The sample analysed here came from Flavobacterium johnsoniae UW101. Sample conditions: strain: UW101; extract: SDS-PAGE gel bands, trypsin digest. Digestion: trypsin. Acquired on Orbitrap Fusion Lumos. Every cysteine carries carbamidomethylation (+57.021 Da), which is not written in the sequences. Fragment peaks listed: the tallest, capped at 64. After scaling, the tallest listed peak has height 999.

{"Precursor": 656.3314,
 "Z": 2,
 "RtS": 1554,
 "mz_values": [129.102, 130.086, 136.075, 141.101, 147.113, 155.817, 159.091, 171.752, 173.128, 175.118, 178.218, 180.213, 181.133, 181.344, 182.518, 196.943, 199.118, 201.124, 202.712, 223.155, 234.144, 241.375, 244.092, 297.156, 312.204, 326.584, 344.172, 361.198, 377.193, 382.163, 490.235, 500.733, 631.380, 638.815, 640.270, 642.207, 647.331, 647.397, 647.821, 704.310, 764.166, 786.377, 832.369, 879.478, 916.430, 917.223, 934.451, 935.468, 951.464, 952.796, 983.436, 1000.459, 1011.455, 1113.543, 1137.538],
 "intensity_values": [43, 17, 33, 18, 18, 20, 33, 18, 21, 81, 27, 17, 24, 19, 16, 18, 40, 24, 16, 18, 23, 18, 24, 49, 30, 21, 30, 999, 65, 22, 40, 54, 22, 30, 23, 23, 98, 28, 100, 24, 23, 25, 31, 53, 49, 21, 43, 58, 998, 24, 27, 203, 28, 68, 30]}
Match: (+42.01)-RIPAQGGNDWR
Confidence: strong, 85%
Elemental formula: C56H86N20O17 | Calculated monoisotopic mass: 1310.6480 Da | Precursor mass error: +0.2 ppm | Share of listed intensity explained: 74% | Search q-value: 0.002 | Taxon: Flavobacterium johnsoniae | Order not fixed by the main ion series: P3-A4, G6-D9
Assigned peaks: y2 361.198, b9 951.464, y9 1000.459, precursor-NH3^2 647.821, precursor-H2O^2 647.331, y1 175.118, y10 1113.543, y9^2 500.733, int PAQ 297.156, b1 199.118, Imm-W 159.091, y7 832.369, y2-NH3 344.172, b2 312.204, b10 1137.538, y9-NH3 983.436, y6 704.310